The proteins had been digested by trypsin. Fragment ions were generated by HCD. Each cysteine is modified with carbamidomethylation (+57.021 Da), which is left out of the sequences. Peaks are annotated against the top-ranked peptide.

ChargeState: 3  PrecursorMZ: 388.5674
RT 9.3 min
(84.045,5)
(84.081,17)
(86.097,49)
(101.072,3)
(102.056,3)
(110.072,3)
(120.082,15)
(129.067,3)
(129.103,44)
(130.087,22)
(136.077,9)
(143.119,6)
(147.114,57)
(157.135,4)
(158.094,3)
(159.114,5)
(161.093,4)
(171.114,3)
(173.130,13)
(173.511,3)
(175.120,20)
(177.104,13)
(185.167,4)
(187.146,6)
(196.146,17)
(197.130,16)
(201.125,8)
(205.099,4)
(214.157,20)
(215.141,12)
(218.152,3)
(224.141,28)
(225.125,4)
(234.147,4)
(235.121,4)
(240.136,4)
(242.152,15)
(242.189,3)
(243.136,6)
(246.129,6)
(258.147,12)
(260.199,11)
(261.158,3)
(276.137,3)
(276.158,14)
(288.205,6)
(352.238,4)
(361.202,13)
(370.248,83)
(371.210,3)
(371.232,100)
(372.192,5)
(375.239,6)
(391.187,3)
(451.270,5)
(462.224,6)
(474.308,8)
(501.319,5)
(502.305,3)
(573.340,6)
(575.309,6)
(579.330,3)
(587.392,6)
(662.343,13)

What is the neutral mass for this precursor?
1162.680 Da, i.e. (m/z − 1.00728) × 3.

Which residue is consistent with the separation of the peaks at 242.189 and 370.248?
The gap equals 128.059 and corresponds to glutamine (Q), which has a residue mass of 128.059.

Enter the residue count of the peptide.
9 residues.

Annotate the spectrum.
b3 at 370.25, y1 at 147.11, immonium L/I at 86.10, y1-H2O at 129.10, y1-NH3 at 130.09, immonium K-NH3 at 84.08, y4++ at 276.16, immonium Y at 136.08, b4++ at 243.14, immonium Q-NH3 at 84.05, b3-H2O at 352.24, immonium Q at 101.07, b6++ at 371.21, b2 at 242.19

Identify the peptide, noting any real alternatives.
#1 KLQDKQIYK: strong

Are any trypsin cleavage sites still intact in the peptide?
The missed-cleavage count is 2, with no cut after K1 and K5.

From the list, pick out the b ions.
b2, b3, b4 and b6.

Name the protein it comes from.
Protein SBE2 (SBE2, P42223), residues 518 to 526.